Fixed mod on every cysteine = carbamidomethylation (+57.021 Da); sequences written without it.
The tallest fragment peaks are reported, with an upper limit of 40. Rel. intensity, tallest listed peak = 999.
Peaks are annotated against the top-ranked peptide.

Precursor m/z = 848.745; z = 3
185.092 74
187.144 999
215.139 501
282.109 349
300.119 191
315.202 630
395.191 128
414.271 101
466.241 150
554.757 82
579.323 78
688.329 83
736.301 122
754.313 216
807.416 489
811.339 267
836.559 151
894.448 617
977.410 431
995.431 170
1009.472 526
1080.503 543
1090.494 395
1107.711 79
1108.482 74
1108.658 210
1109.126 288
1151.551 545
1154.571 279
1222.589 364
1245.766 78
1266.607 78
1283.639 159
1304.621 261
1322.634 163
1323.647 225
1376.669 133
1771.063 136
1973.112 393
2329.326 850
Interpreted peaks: internal PS 185.09 | internal LT-CO 187.14 | internal LT 215.14 | internal DSP-H2O 282.11 | internal DSP 300.12 | y4 466.24 | b10++ 554.76 | y5 579.32 | b13-H2O++ 688.33 | b6-H2O 736.30 | b6 754.31 | y7 807.42 | b7 811.34 | y8 894.45 | b9-H2O 977.41 | b9 995.43 | y9 1009.47 | y10 1080.50 | b10-H2O 1090.49 | y11 1151.55 | y12 1222.59 | b12-H2O 1304.62 | b12 1322.63 | y13 1323.65
Proposed sequence: HWDDSLGPSLLTAAADSPMLGFSR (0.99)
Elemental formula: C112H170N30O36S
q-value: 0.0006
Source protein: Uncharacterized protein (NEMVEDRAFT_v1g245328, A7SHL9)
Residues: 52-75
Protein's organism: Nematostella vectensis
Order not shown by the fragments: H1-L6, P8-S9, P18-M19, G21-R24

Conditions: Sample species: Nematostella vectensis. Protein cleavage by trypsin. The mass spectrometer was Q Exactive. Fragment peaks have been charge-reduced to 1+ wherever their charge could be determined.